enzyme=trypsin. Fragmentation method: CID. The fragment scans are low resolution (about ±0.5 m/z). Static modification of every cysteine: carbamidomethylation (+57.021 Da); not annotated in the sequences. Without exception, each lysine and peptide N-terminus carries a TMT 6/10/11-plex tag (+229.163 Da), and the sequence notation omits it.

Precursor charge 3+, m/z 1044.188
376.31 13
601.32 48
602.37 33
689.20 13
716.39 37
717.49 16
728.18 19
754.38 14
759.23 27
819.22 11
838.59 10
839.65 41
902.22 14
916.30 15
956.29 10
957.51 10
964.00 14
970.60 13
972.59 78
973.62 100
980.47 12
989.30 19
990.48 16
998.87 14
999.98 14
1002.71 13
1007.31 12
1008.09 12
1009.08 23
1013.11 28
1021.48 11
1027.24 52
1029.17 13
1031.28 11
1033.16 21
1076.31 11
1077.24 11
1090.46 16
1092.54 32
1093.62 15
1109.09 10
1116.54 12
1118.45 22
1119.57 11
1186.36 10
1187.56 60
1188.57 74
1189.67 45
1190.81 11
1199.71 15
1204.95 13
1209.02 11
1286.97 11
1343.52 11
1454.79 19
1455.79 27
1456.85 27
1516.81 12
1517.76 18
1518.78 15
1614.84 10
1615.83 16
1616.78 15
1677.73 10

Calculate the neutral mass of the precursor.
3129.542 Da, calculated as (m/z − 1.00728) × 3.

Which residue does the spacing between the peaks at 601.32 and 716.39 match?
Between the peaks lies a gap of 115.07, matching aspartate (D), for which the residue mass is 115.03.

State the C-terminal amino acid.
K, lysine.

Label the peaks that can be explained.
376.31: y1 | 601.32: y3 | 716.39: y4 | 717.49: y4 isotope | 728.18: b13++ | 754.38: b6 | 972.59: y14++ | 1008.09: y15++ | 1116.54: b9 | 1118.45: y7 | 1119.57: y7 isotope | 1187.56: b10 | 1454.79: b13 | 1516.81: y10 | 1614.84: b14

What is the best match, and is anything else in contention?
ALGALVDSCAPGLCPDWESWDPQK
Certainty: 99%

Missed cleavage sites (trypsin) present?
The peptide contains none.